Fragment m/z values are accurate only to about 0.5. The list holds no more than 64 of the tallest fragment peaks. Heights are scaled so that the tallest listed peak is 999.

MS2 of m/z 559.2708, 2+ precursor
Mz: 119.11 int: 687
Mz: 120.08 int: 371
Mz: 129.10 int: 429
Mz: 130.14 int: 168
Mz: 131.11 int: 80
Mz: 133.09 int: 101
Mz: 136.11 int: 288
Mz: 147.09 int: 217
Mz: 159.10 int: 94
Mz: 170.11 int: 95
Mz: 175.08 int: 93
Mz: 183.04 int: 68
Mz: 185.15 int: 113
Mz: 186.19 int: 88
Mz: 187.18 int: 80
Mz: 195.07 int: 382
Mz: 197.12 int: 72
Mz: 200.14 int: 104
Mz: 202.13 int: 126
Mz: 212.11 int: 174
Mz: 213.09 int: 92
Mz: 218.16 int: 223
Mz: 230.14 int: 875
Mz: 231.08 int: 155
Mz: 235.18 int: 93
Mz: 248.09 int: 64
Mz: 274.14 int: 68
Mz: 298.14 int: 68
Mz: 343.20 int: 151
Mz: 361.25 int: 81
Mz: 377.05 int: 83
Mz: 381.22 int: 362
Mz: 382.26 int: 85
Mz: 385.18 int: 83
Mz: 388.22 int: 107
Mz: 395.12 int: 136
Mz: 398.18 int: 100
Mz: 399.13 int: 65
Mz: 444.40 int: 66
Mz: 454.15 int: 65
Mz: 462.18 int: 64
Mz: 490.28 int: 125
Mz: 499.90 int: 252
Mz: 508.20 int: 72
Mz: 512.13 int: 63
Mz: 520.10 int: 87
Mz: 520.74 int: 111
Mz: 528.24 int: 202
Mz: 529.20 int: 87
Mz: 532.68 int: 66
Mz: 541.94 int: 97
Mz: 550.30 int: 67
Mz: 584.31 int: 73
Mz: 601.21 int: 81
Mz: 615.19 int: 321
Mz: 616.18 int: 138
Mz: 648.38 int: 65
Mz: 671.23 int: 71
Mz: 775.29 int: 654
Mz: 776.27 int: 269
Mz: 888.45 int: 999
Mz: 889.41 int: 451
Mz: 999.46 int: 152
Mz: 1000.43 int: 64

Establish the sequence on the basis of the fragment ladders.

Precursor record: m/z 559.2708 | charge 2+ | neutral mass 1116.527 Da.

y-ion series, C-terminus onward, starting at 19.018 (water plus a proton):
y1 147.09: +128.07 = K/Q
y2 218.16: +71.07 = A
y3 381.22: +163.06 = Y
y4 528.24: +147.02 = F
y5 615.19: +86.95 = S
y6 775.29: +160.10 = C(+57.02)
y7 888.45: +113.16 = L/I
The last y ion falls 229.08 short of MH+, which corresponds to possibly D + N, or K/Q + T

b ladder from the N-terminus, baseline proton = 1.007:
b2 230.14: +229.13 = possibly D + N, or K/Q + T
b3 343.20: +113.06 = L/I

From these steps alone: [229.13]LC(+57.02)SFYA(K/Q). Each L may be isoleucine.

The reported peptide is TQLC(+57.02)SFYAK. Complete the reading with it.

- TQ: calculated 229.106, observed 229.13
The whole peptide comes to 1116.527 Da, against 1116.527 measured.

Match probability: 99%
Interpreted peaks:
120.08	imm(F)
129.10	y1-H2O+
136.11	imm(Y)
147.09	y1+
200.14	y2-H2O+
202.13	a2+
212.11	b2-H2O+
218.16	y2+
230.14	b2+
343.20	b3+
381.22	y3+
382.26	y3+ M+1
388.22	y6++
528.24	y4+
529.20	y4+ M+1
550.30	precursor-H2O++
615.19	y5+
616.18	y5+ M+1
775.29	y6+
776.27	y6+ M+1
888.45	y7+
889.41	y7+ M+1
999.46	y8-NH3+
1000.43	y8-NH3+ M+1